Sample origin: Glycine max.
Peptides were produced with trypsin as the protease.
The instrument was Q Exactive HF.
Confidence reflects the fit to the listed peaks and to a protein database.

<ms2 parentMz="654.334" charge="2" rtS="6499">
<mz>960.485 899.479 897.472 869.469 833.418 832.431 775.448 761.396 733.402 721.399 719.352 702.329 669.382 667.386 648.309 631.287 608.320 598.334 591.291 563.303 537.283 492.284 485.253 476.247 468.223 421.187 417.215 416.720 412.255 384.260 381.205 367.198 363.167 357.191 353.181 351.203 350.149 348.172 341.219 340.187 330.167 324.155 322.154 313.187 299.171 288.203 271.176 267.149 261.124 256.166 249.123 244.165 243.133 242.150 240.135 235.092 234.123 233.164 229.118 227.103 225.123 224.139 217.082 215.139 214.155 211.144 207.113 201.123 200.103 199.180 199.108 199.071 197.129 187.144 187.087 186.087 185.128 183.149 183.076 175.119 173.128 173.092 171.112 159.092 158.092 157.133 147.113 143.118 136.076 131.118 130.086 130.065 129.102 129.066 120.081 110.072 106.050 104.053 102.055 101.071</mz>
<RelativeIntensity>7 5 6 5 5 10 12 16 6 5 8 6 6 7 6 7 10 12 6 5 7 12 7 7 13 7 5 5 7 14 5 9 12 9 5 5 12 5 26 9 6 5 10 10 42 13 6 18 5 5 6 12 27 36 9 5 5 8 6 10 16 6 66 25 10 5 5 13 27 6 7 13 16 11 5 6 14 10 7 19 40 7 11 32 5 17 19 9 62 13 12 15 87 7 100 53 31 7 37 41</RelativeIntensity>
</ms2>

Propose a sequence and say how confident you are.
1. IQGIWYAQLES - confident

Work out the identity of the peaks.
101.07 = Imm-Q; 102.06 = Imm-E; 106.05 = y1; 136.08 = Imm-Y; 159.09 = Imm-W; 214.16 = a2; 217.08 = y2-H2O; 224.14 = b2-H2O; 225.12 = b2-NH3; 235.09 = y2; 242.15 = b2; 271.18 = a3; 299.17 = b3; 313.19 = int(AQL); 330.17 = y3-H2O; 348.17 = y3; 357.19 = int(GIW); 363.17 = int(YAQ); 384.26 = a4; 412.26 = b4; 421.19 = int(WYA); 476.25 = int(YAQL); 485.25 = int(QGIW); 598.33 = b5; 733.40 = a6; 761.40 = b6; 832.43 = b7; 960.49 = b8

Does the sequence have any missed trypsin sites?
Missed cleavages: none.

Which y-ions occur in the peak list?
y1, y2 and y3.